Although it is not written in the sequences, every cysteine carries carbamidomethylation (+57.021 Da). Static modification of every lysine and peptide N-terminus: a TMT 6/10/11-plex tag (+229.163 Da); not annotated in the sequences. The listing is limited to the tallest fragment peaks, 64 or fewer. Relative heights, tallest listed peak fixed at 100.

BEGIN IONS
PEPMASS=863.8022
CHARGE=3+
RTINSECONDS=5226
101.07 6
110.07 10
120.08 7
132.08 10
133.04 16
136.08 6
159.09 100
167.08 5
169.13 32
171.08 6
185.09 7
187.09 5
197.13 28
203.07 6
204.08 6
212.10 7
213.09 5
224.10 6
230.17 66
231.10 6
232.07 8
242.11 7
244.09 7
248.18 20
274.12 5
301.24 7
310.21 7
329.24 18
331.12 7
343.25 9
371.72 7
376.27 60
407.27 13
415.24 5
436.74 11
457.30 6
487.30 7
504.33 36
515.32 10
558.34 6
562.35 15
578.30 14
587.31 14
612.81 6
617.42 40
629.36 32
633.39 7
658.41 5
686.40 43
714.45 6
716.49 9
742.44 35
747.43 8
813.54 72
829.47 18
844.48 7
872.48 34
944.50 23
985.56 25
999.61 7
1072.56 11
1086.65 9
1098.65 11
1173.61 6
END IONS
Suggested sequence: VWNISDQTCAVSWPVLQK
Probability: 0.99
Chemical formula: C112[13C]8H187N27[15N]2O32S; Calculated mass: 2588.3827 Da; Precursor error: +0.8 ppm; Share of listed intensity explained: 68%; Bond coverage: 15 of 17; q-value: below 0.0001; Species: Mus musculus; Neutral mass: 2588.385 Da
Peak identities: 101.07 -> Q immonium; 133.04 -> C(cam) immonium; 159.09 -> W immonium; 169.13 -> int. PV-CO; 197.13 -> int. PV; 203.07 -> int. SD; 204.08 -> int. CA-CO; 230.17 -> intact tag; 232.07 -> int. CA; 244.09 -> int. DQ; 274.12 -> int. SW; 301.24 -> a1; 310.21 -> int. PVL; 329.24 -> b1; 331.12 -> int. SDQ; 376.27 -> y1; 407.27 -> y5++; 487.30 -> y2-NH3; 504.33 -> y2; 515.32 -> b2; 617.42 -> y3; 629.36 -> b3; 714.45 -> a4; 716.49 -> y4; 742.44 -> b4; 813.54 -> y5; 829.47 -> b5; 944.50 -> b6; 999.61 -> y6; 1072.56 -> b7; 1086.65 -> y7; 1173.61 -> b8

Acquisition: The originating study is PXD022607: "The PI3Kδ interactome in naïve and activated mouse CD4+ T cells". The sample material stems from Mus musculus. Recorded for this sample: material: CD4+ T cell blasts; extract: streptavidin affinity purification; mixed: p110δ-AviTag vs control pull-down, unstimulated vs TCR-stimulated. The digesting enzyme was trypsin. Mass spectrometer Q Exactive Plus, fragmentation HCD.